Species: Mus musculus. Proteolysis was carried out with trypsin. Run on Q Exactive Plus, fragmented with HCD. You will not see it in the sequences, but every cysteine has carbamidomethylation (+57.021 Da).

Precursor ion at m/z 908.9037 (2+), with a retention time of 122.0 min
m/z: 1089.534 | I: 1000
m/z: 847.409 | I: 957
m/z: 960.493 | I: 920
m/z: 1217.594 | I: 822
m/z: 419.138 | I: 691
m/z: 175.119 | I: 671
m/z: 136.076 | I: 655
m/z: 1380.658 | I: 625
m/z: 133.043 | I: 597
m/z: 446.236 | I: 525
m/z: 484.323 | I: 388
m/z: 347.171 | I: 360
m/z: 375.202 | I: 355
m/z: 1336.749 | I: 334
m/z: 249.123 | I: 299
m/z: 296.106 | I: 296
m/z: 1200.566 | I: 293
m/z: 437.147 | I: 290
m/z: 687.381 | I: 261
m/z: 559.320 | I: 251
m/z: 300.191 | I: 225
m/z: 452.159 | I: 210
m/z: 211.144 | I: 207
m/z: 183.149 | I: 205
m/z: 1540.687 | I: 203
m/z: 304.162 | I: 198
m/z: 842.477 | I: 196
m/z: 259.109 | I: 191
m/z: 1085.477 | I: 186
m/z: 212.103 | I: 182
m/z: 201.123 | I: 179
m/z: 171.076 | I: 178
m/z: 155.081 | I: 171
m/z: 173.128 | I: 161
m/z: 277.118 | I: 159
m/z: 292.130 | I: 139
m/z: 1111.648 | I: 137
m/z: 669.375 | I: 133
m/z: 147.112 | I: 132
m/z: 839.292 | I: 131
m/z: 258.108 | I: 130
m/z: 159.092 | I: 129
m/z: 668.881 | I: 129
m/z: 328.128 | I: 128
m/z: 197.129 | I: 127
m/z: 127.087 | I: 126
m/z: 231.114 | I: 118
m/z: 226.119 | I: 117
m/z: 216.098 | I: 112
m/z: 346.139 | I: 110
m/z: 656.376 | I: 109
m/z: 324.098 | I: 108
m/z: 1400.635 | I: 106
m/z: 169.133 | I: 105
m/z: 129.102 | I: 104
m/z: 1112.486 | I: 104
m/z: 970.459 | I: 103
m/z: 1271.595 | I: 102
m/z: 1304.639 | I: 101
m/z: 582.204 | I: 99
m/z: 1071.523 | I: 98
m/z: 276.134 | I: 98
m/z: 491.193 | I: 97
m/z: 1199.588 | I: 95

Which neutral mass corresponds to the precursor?
1815.793 Da, i.e. (m/z − 1.00728) × 2.

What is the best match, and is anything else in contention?
EFCYQELCQLAAER
Assignment confidence: 0.99

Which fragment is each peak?
1089.53 (y9), 847.41 (y7), 960.49 (y8), 1217.59 (y10), 419.14 (b3-H2O), 175.12 (y1), 136.08 (imm. Y), 1380.66 (y11), 133.04 (imm. C(cam)), 446.24 (y4), 375.20 (y3), 249.12 (a2), 1200.57 (y10-NH3), 437.15 (b3), 687.38 (y6), 559.32 (y5), 452.16 (internal CYQ), 1540.69 (y12), 304.16 (y2), 259.11 (b2-H2O), 277.12 (b2), 292.13 (internal YQ), 258.11 (internal QE), 582.20 (b4-H2O), 1071.52 (y9-H2O), 1199.59 (y10-H2O)

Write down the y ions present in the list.
y1, y2, y3, y4, y5, y6, y7, y8, y9, y10, y11 and y12.

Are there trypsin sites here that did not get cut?
It has none.

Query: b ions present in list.
b2 and b3.